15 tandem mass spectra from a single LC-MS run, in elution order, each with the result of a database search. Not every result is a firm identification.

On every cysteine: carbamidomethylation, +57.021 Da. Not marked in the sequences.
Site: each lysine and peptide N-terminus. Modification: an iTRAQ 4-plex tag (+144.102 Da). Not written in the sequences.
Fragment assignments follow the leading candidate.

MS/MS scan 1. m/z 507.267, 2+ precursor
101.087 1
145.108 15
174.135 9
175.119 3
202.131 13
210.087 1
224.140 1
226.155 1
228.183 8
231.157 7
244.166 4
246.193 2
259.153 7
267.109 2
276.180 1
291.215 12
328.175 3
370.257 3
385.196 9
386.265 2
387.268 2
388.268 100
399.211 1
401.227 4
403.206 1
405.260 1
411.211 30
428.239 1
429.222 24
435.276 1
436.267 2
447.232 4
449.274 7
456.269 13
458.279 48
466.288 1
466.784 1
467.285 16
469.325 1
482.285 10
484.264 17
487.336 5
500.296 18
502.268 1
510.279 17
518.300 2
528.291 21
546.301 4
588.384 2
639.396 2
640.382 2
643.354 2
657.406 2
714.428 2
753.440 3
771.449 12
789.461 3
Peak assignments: 291.215 (y(1) +K) | 388.268 (y(2) +P) | 487.336 (y(3) +V) | 588.384 (y(4) +T) | 202.131 (b(1) +G) | 259.153 (b(2) +G) | 370.257 (y(2)-H2O) | 469.325 (y(3)-H2O) | 657.406 (y(5)-H3PO4) | 714.428 (y(6)-H3PO4) | 328.175 (b(3)-H3PO4) | 429.222 (b(4)-H3PO4) | 528.291 (b(5)-H3PO4) | 174.135 (a(1)) | 231.157 (a(2)) | 458.279 (precursor-H3PO4 2+) | 145.108 (cleaved tag)
Best candidate: GGS(ph)TVPK
Match probability: 90%
Lower-ranked matches: GGST(ph)VPK 5%
Mods: phosphorylation on S3
From protein: Zinc transporter SLC39A7 (SLC39A7, Q92504)
Neutral mass: 1012.519 Da
Stretches of unproven order: none

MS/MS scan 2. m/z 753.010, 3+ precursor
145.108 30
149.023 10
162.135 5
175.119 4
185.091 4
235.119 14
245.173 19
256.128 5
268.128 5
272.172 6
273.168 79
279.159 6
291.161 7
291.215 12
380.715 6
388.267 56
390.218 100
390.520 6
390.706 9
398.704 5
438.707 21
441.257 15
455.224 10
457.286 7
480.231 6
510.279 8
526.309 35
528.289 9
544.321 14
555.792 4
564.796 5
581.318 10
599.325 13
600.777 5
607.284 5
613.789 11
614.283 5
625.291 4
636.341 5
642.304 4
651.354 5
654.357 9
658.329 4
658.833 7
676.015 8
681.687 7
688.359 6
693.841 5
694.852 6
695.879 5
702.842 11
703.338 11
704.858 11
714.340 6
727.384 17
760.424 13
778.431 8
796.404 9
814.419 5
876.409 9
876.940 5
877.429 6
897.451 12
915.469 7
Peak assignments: 291.215 (y(1) +K) | 388.267 (y(2) +P) | 642.304 (y(4) +SS(ph)) | 876.409 (y(6) +PH) | 438.707 (y(6) 2+) | 273.168 (b(1) +Q) | 441.257 (b(3) +PA) | 528.289 (b(4) +S) | 599.325 (b(5) +A) | 727.384 (b(6) +Q) | 814.419 (b(7) +S) | 915.469 (b(8) +T) | 457.286 (y(3)-H3PO4) | 544.321 (y(4)-H3PO4) | 778.431 (y(6)-H3PO4) | 480.231 (y(7)-H3PO4 2+) | 510.279 (b(4)-H2O) | 581.318 (b(5)-H2O) | 796.404 (b(7)-H2O) | 897.451 (b(8)-H2O) | 245.173 (a(1)) | 185.091 (int. PS) | 235.119 (int. PH) | 256.128 (int. PAS) | 455.224 (int. PASAQ) | 145.108 (cleaved tag)
Best candidate: QPASAQSTPSTT(ph)PHSS(ph)PK
Match probability: 80%
Lower-ranked matches: QPASAQSTPSTT(ph)PHS(ph)SPK 5%; anything else 15%
From protein: Putative monooxygenase p33MONOX (KIAA1191, Q96A73)
Neutral mass: 2256.008 Da

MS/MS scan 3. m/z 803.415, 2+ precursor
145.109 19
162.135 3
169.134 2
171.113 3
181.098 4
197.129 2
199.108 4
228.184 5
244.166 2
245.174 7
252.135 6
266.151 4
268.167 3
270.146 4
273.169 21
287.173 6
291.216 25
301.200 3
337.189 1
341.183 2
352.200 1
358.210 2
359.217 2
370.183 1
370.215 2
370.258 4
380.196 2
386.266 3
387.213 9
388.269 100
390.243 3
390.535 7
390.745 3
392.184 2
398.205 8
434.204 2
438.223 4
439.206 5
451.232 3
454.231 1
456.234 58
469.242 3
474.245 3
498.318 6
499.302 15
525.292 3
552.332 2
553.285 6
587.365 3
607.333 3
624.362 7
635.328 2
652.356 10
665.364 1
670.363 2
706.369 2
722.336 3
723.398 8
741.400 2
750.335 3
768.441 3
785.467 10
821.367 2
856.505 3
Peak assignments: 291.216 (y(1) +K) | 388.269 (y(2) +P) | 587.365 (y(4) +AQ) | 785.467 (y(6) +PT) | 856.505 (y(7) +A) | 273.169 (b(1) +Q) | 387.213 (b(2) +N) | 750.335 (b(5) +S(ph)PV) | 821.367 (b(6) +A) | 370.258 (y(2)-H2O) | 498.318 (y(3)-H2O) | 499.302 (y(3)-NH3) | 768.441 (y(6)-NH3) | 370.183 (b(2)-NH3) | 456.234 (b(3)-H3PO4) | 553.285 (b(4)-H3PO4) | 652.356 (b(5)-H3PO4) | 723.398 (b(6)-H3PO4) | 245.174 (a(1)) | 359.217 (a(2)) | 722.336 (a(5)) | 169.134 (int. PV-CO) | 171.113 (int. VA) | 181.098 (int. PT-H2O) | 197.129 (int. PV) | 199.108 (int. PT) | 252.135 (int. APT-H2O) | 268.167 (int. PVA) | 270.146 (int. APT) | 341.183 (int. APTA) | 398.205 (int. PTAQ) | 145.109 (cleaved tag)
Best candidate: QNS(ph)PVAPTAQPK
Match probability: 99%
Mods: phosphorylation on S3
From protein: Coiled-coil and C2 domain-containing protein 1A (CC2D1A, Q6P1N0)
Neutral mass: 1604.815 Da
Stretches of unproven order: S3-V5, P7-T8, A9-Q10

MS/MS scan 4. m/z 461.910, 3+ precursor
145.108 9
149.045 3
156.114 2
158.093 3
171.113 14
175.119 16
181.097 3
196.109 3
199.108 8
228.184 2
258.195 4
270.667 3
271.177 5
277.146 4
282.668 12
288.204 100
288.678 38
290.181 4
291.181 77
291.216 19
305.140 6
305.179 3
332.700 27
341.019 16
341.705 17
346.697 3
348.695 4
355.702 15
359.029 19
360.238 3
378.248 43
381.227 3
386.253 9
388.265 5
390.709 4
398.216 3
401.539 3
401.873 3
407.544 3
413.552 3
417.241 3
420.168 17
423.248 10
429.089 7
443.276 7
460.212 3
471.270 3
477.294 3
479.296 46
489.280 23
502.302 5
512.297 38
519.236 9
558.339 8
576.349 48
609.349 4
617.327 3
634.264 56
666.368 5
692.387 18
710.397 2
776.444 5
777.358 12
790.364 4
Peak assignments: 291.216 (y(1) +K) | 378.248 (y(2) +S) | 479.296 (y(3) +T) | 576.349 (y(4) +P) | 288.678 (y(4) 2+) | 258.195 (b(1) +L) | 386.253 (b(2) +Q) | 443.276 (b(3) +G) | 360.238 (y(2)-H2O) | 558.339 (y(4)-H2O) | 512.297 (b(4)-H3PO4) | 609.349 (b(5)-H3PO4) | 710.397 (b(6)-H3PO4) | 790.364 (b(6)-H2O)
Best candidate: LQGS(ph)PTPTSK
Match probability: 98%
Mods: phosphorylation on S4
From protein: Caskin-1 (CASKIN1, Q8WXD9)
Neutral mass: 1382.708 Da
Stretches of unproven order: S4-T6

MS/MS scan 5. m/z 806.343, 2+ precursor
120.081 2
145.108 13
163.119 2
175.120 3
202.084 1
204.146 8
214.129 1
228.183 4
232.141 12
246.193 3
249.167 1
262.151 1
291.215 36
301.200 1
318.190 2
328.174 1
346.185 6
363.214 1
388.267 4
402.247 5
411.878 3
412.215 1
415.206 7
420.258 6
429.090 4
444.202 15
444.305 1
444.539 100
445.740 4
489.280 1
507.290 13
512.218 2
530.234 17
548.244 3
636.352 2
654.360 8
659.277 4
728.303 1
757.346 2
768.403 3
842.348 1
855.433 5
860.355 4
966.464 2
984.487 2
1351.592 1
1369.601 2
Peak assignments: 291.215 (y(1) +K) | 420.258 (y(2) +E) | 507.290 (y(3) +S) | 654.360 (y(4) +F) | 768.403 (y(5) +N) | 855.433 (y(6) +S) | 232.141 (b(1) +S) | 346.185 (b(2) +N) | 402.247 (y(2)-H2O) | 489.280 (y(3)-H2O) | 636.352 (y(4)-H2O) | 966.464 (y(7)-H2O) | 328.174 (b(2)-H2O) | 415.206 (b(3)-H3PO4) | 530.234 (b(4)-H3PO4) | 659.277 (b(5)-H3PO4) | 860.355 (b(7)-H3PO4) | 204.146 (a(1)) | 318.190 (a(2)) | 202.084 (int. SN) | 120.081 (immonium F) | 145.108 (cleaved tag)
Best candidate: SNS(ph)DESNFSEK
Match probability: 99%
Mods: phosphorylation on S3
From protein: B-cell lymphoma/leukemia 10 (BCL10, O95999)
Neutral mass: 1610.671 Da
Stretches of unproven order: S3-E5

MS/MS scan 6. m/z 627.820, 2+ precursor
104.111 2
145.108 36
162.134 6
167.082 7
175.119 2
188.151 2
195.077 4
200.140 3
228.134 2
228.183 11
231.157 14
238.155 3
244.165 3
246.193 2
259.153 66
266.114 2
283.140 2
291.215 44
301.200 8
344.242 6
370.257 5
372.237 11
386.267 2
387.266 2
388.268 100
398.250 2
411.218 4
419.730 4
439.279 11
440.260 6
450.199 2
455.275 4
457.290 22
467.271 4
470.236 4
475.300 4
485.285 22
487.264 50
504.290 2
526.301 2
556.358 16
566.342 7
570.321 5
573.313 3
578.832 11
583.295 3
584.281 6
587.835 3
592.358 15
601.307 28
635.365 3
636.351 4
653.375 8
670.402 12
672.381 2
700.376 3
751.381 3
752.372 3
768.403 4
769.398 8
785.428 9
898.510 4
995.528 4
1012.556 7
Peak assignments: 291.215 (y(1) +K) | 388.268 (y(2) +P) | 259.153 (b(1) +N) | 372.237 (b(2) +L) | 487.264 (b(3) +D) | 601.307 (b(4) +N) | 700.376 (b(5) +V) | 370.257 (y(2)-H2O) | 457.290 (y(3)-H3PO4) | 556.358 (y(4)-H3PO4) | 670.402 (y(5)-H3PO4) | 785.428 (y(6)-H3PO4) | 898.510 (y(7)-H3PO4) | 470.236 (b(3)-NH3) | 583.295 (b(4)-H2O) | 584.281 (b(4)-NH3) | 769.398 (b(6)-H3PO4) | 231.157 (a(1)) | 344.242 (a(2)) | 573.313 (a(4)) | 672.381 (a(5)) | 578.832 (precursor-H3PO4 2+) | 145.108 (cleaved tag)
Best candidate: NLDNVS(ph)PK
Match probability: 99%
Mods: phosphorylation on S6
From protein: Double-stranded RNA-specific editase 1 (ADARB1, P78563)
Neutral mass: 1253.625 Da
Stretches of unproven order: none

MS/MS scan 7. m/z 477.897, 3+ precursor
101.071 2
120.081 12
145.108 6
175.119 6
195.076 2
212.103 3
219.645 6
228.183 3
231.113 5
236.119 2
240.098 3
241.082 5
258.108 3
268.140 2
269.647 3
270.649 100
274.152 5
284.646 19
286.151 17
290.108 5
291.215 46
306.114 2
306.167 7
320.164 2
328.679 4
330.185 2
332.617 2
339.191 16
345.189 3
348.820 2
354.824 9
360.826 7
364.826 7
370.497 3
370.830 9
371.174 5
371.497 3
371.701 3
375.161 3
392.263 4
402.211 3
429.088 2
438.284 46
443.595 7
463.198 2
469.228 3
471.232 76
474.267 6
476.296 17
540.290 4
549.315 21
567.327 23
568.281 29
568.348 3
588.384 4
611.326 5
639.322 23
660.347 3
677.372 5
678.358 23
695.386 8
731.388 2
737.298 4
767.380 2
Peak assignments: 291.215 (y(1) +K) | 438.284 (y(2) +F) | 219.645 (y(2) 2+) | 567.327 (y(3) +E) | 695.386 (y(4) +Q) | 274.152 (b(1) +E) | 345.189 (b(2) +A) | 402.211 (b(3) +G) | 737.298 (b(6) +S(ph)PA) | 549.315 (y(3)-H2O) | 677.372 (y(4)-H2O) | 678.358 (y(4)-NH3) | 339.191 (y(4)-H2O 2+) | 471.232 (b(4)-H3PO4) | 568.281 (b(5)-H3PO4) | 639.322 (b(6)-H3PO4) | 767.380 (b(7)-H3PO4) | 240.098 (int. QE-H2O) | 258.108 (int. QE) | 101.071 (immonium Q) | 120.081 (immonium F) | 145.108 (cleaved tag)
Best candidate: EAGS(ph)PAQEFK
Match probability: 99%
Mods: phosphorylation on S4
From protein: Protein PRRC2B (PRRC2B, Q5JSZ5)
Neutral mass: 1430.669 Da
Stretches of unproven order: S4-A6

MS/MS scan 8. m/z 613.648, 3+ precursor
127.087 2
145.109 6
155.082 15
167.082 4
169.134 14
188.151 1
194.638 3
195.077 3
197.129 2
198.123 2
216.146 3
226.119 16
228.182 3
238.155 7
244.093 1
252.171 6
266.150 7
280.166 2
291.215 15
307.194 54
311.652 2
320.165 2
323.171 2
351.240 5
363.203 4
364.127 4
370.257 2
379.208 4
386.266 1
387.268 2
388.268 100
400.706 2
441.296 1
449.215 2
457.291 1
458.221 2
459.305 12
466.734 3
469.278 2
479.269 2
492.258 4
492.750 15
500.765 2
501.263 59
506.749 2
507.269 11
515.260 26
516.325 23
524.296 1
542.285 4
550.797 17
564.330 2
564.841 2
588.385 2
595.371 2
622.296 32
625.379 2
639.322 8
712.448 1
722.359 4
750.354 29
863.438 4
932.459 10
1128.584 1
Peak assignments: 291.215 (y(1) +K) | 388.268 (y(2) +P) | 194.638 (y(2) 2+) | 459.305 (y(3) +A) | 516.325 (y(4) +G) | 307.194 (y(5) 2+ +P) | 712.448 (y(6) +V) | 216.146 (b(1) +A) | 379.208 (b(2) +Y) | 507.269 (b(3) +Q) | 622.296 (b(4) +D) | 750.354 (b(5) +Q) | 863.438 (b(6) +I) | 370.257 (y(2)-H2O) | 441.296 (y(3)-H2O) | 722.359 (y(12)-NH3 2+) | 932.459 (b(7)-H3PO4) | 1128.584 (b(9)-H3PO4) | 188.151 (a(1)) | 479.269 (a(3)) | 127.087 (int. PG-CO) | 155.082 (int. PG) | 169.134 (int. PV-CO) | 197.129 (int. PV) | 226.119 (int. PGA) | 244.093 (int. QD) | 323.171 (int. PGAP) | 364.127 (int. S(ph)PV) | 145.109 (cleaved tag)
Best candidate: AYQDQIS(ph)PVPGAPK
Match probability: 99%
Mods: phosphorylation on S7
From protein: Myocardin-related transcription factor A (MRTFA, Q969V6)
Neutral mass: 1837.922 Da
Stretches of unproven order: S7-P8

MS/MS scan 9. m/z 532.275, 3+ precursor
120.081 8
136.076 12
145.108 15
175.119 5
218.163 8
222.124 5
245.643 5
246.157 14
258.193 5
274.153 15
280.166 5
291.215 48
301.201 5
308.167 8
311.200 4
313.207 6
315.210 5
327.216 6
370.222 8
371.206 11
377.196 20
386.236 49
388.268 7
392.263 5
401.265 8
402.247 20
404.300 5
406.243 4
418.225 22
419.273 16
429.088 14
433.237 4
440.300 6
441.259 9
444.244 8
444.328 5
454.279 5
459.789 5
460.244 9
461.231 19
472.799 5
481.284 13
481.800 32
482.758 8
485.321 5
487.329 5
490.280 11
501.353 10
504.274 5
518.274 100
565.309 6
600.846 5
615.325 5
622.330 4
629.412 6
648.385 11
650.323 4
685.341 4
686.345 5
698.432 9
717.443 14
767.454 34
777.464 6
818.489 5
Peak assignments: 291.215 (y(1) +K) | 419.273 (y(2) +Q) | 629.412 (y(4) +PL) | 315.210 (y(4) 2+) | 274.153 (b(1) +E) | 371.206 (b(2) +P) | 518.274 (b(3) +F) | 615.325 (b(4) +P) | 401.265 (y(2)-H2O) | 402.247 (y(2)-NH3) | 698.432 (y(5)-H3PO4) | 246.157 (a(1)) | 490.280 (a(3)) | 120.081 (immonium F)
Best candidate: EPFPPSS(ph)PLQK
Match probability: 90%
Lower-ranked matches: EPFPPS(ph)SPLQK 10%
Mods: phosphorylation on S7
From protein: Triple functional domain protein (TRIO, O75962)
Neutral mass: 1593.803 Da
Stretches of unproven order: P5-S7, P8-L9

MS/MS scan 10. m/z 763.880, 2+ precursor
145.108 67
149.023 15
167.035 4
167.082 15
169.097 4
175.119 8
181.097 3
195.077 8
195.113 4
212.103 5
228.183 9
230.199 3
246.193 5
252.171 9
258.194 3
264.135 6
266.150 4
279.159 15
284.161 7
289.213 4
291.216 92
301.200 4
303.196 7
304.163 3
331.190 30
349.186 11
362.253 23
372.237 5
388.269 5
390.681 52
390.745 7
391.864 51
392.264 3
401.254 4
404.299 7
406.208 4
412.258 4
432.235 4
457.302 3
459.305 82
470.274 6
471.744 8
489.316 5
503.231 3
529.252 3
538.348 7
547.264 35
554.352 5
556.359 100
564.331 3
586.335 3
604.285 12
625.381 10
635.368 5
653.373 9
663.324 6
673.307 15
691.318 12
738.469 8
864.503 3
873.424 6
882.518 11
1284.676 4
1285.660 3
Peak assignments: 291.216 (y(1) +K) | 362.253 (y(2) +A) | 459.305 (y(3) +P) | 556.359 (y(4) +P) | 331.190 (b(1) +W) | 432.235 (b(2) +T) | 547.264 (b(3) +D) | 604.285 (b(4) +G) | 691.318 (b(5) +S) | 538.348 (y(4)-H2O) | 625.381 (y(5)-H3PO4) | 738.469 (y(6)-H3PO4) | 882.518 (y(8)-H3PO4) | 529.252 (b(3)-H2O) | 673.307 (b(5)-H2O) | 873.424 (b(7)-H3PO4) | 303.196 (a(1)) | 663.324 (a(5)) | 169.097 (int. PA) | 195.113 (int. PP) | 266.150 (int. PPA) | 145.108 (cleaved tag)
Best candidate: WTDGSLS(ph)PPAK
Match probability: 99%
Mods: phosphorylation on S7
From protein: Rho guanine nucleotide exchange factor 11 (ARHGEF11, O15085)
Neutral mass: 1525.745 Da
Stretches of unproven order: L6-S7

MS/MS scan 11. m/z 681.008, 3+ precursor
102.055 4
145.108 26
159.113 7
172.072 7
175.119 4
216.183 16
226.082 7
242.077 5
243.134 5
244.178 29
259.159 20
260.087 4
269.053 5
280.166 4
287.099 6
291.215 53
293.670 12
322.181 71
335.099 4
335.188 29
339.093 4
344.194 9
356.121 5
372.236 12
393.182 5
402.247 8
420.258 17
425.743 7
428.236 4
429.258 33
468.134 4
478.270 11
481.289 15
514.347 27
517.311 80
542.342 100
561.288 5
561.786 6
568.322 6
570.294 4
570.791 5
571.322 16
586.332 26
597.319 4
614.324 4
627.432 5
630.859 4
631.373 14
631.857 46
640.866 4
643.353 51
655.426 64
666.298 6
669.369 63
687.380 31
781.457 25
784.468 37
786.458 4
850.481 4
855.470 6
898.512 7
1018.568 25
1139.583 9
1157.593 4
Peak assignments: 291.215 (y(1) +K) | 420.258 (y(2) +E) | 517.311 (y(3) +P) | 259.159 (y(3) 2+) | 393.182 (y(5) 2+ +TS(ph)) | 244.178 (b(1) +V) | 372.236 (b(2) +Q) | 429.258 (b(3) +G) | 542.342 (b(4) +L) | 655.426 (b(5) +L) | 784.468 (b(6) +E) | 898.512 (b(7) +N) | 1157.593 (b(10) +GDS) | 402.247 (y(2)-H2O) | 586.332 (y(4)-H3PO4) | 666.298 (y(4)-H2O) | 293.670 (y(4)-H3PO4 2+) | 687.380 (y(5)-H3PO4) | 344.194 (y(5)-H3PO4 2+) | 1139.583 (b(10)-H2O) | 216.183 (a(1)) | 514.347 (a(4)) | 627.432 (a(5)) | 172.072 (int. NG) | 242.077 (int. GDS-H2O) | 243.134 (int. LE) | 260.087 (int. GDS) | 269.053 (int. TS(ph)) | 287.099 (int. NGD) | 102.055 (immonium E) | 145.108 (cleaved tag)
Best candidate: VQGLLENGDSVTS(ph)PEK
Match probability: 99%
Mods: phosphorylation on S13
From protein: Lysine-specific demethylase 5C (KDM5C, P41229)
Neutral mass: 2040.002 Da
Stretches of unproven order: G8-S10, T12-S13

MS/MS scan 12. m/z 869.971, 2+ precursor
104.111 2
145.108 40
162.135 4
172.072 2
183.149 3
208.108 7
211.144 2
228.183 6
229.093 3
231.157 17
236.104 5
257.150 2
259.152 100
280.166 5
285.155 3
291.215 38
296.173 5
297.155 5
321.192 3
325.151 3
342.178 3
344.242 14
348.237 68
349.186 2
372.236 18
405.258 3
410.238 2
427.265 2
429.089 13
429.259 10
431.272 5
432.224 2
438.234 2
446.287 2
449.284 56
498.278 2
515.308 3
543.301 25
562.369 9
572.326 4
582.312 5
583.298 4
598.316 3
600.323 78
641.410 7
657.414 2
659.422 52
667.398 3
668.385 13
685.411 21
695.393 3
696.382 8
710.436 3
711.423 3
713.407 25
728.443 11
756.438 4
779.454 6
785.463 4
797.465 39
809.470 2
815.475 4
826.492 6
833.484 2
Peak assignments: 291.215 (y(1) +K) | 348.237 (y(2) +G) | 449.284 (y(3) +T) | 562.369 (y(4) +L) | 659.422 (y(5) +P) | 259.152 (b(1) +N) | 372.236 (b(2) +I) | 429.259 (b(3) +G) | 543.301 (b(4) +N) | 600.323 (b(5) +G) | 713.407 (b(6) +I) | 826.492 (b(7) +I) | 431.272 (y(3)-H2O) | 641.410 (y(5)-H2O) | 728.443 (y(6)-H3PO4) | 815.475 (y(7)-H3PO4) | 582.312 (b(5)-H2O) | 583.298 (b(5)-NH3) | 695.393 (b(6)-H2O) | 696.382 (b(6)-NH3) | 809.470 (b(7)-NH3) | 231.157 (a(1)) | 344.242 (a(2)) | 515.308 (a(4)) | 572.326 (a(5)) | 685.411 (a(6)) | 172.072 (int. GN) | 183.149 (int. PL-CO) | 211.144 (int. PL) | 229.093 (int. GNG) | 285.155 (int. IGN) | 342.178 (int. IGNG) | 145.108 (cleaved tag)
Best candidate: NIGNGIISS(ph)PLTGK
Match probability: 85%
Lower-ranked matches: NIGNGIIS(ph)SPLTGK 15%
Mods: phosphorylation on S9
From protein: Ubiquitin carboxyl-terminal hydrolase 36 (USP36, Q9P275)
Neutral mass: 1737.927 Da
Stretches of unproven order: S8-S9

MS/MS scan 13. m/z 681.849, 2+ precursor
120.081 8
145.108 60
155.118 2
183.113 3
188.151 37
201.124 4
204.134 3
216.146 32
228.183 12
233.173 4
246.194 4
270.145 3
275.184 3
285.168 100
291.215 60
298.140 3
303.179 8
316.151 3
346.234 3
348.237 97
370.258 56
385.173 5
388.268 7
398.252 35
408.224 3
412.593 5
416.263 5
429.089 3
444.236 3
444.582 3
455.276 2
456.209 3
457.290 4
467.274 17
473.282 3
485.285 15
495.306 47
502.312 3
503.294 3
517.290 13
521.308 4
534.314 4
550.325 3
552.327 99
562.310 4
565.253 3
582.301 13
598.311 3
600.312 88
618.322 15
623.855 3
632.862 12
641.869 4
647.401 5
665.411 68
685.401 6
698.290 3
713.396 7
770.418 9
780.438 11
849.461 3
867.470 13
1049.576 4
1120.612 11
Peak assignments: 291.215 (y(1) +K) | 348.237 (y(2) +G) | 495.306 (y(3) +F) | 552.327 (y(4) +G) | 665.411 (y(5) +I) | 780.438 (y(6) +D) | 867.470 (y(7) +S) | 216.146 (b(1) +A) | 698.290 (b(5)) | 534.314 (y(4)-H2O) | 849.461 (y(7)-H2O) | 1049.576 (y(9)-H3PO4) | 285.168 (b(2)-H3PO4) | 398.252 (b(3)-H3PO4) | 485.285 (b(4)-H3PO4) | 565.253 (b(4)-H2O) | 600.312 (b(5)-H3PO4) | 713.396 (b(6)-H3PO4) | 770.418 (b(7)-H3PO4) | 188.151 (a(1)) | 632.862 (precursor-H3PO4 2+) | 183.113 (int. LS-H2O) | 201.124 (int. LS) | 298.140 (int. LSD-H2O) | 316.151 (int. LSD) | 120.081 (immonium F) | 145.108 (cleaved tag)
Best candidate: AS(ph)LSDIGFGK
Match probability: 95%
Lower-ranked matches: ASLS(ph)DIGFGK 5%
Mods: phosphorylation on S2
From protein: Cyclin-dependent kinase 18 (CDK18, Q07002)
Neutral mass: 1361.683 Da
Stretches of unproven order: S2-L3

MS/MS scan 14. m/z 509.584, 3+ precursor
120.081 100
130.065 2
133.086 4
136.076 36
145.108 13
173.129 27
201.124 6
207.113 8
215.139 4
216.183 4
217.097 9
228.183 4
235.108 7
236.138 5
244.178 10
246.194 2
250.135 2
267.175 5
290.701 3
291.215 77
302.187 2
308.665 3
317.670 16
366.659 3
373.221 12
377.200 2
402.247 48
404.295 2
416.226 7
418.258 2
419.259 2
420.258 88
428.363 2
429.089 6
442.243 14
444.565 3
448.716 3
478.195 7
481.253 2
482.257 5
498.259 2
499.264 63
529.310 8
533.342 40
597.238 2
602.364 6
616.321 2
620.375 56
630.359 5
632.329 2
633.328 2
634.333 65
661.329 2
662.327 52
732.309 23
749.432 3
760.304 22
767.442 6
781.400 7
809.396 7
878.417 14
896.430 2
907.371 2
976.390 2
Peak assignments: 291.215 (y(1) +K) | 420.258 (y(2) +E) | 533.342 (y(3) +L) | 267.175 (y(3) 2+) | 620.375 (y(4) +S) | 767.442 (y(5) +F) | 244.178 (b(1) +V) | 373.221 (b(2) +E) | 597.238 (b(4) +S(ph)G) | 760.304 (b(5) +Y) | 907.371 (b(6) +F) | 402.247 (y(2)-H2O) | 602.364 (y(4)-H2O) | 749.432 (y(5)-H2O) | 442.243 (b(3)-H3PO4) | 499.264 (b(4)-H3PO4) | 662.327 (b(5)-H3PO4) | 809.396 (b(6)-H3PO4) | 896.430 (b(7)-H3PO4) | 976.390 (b(7)-H2O) | 216.183 (a(1)) | 732.309 (a(5)) | 173.129 (int. SL-CO) | 201.124 (int. SL) | 207.113 (int. FS-CO) | 217.097 (int. FS-H2O) | 235.108 (int. FS) | 120.081 (immonium F) | 136.076 (immonium Y) | 145.108 (cleaved tag)
Best candidate: VES(ph)GYFSLEK
Match probability: 99%
Mods: phosphorylation on S3
From protein: Myosin phosphatase Rho-interacting protein (MPRIP, Q6WCQ1)
Neutral mass: 1525.730 Da
Stretches of unproven order: S3-G4

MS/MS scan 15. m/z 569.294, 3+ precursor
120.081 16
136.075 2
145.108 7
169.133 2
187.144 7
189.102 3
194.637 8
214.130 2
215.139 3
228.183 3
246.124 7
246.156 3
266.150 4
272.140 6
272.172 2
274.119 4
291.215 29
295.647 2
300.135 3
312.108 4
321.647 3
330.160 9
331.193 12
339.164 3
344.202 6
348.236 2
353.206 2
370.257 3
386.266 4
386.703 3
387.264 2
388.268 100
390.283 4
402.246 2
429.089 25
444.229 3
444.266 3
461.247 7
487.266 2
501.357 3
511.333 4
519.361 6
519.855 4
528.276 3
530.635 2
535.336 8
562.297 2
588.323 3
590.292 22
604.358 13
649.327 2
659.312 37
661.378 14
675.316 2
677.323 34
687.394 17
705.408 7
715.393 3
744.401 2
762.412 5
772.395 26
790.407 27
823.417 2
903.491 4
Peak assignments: 291.215 (y(1) +K) | 388.268 (y(2) +P) | 194.637 (y(2) 2+) | 535.336 (y(3) +F) | 246.156 (b(1) +T) | 461.247 (b(3) +TN) | 590.292 (b(4) +E) | 677.323 (b(5) +S) | 790.407 (b(6) +L) | 903.491 (b(7) +L) | 370.257 (y(2)-H2O) | 604.358 (y(4)-H3PO4) | 705.408 (y(5)-H3PO4) | 353.206 (y(5)-H3PO4 2+) | 659.312 (b(5)-H2O) | 772.395 (b(6)-H2O) | 562.297 (a(4)) | 649.327 (a(5)) | 762.412 (a(6)) | 187.144 (int. LT-CO) | 215.139 (int. LT) | 120.081 (immonium F) | 145.108 (cleaved tag)
Best candidate: TTNESLLTS(ph)FPK
Match probability: 95%
Mods: phosphorylation on S9
From protein: RB1-inducible coiled-coil protein 1 (RB1CC1, Q8TDY2)
Neutral mass: 1704.860 Da
Stretches of unproven order: T2-N3, T8-S9

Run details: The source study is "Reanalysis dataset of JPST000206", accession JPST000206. Sample origin: Homo sapiens. Sample details: strain: HCT116; material: cells; extract: IMAC phosphopeptide enrichment; itraq mix: metastatic clone (116, 117) and non-metastatic parent clone (114, 115). Digestion: trypsin. Instrument for these spectra: LTQ Orbitrap Velos.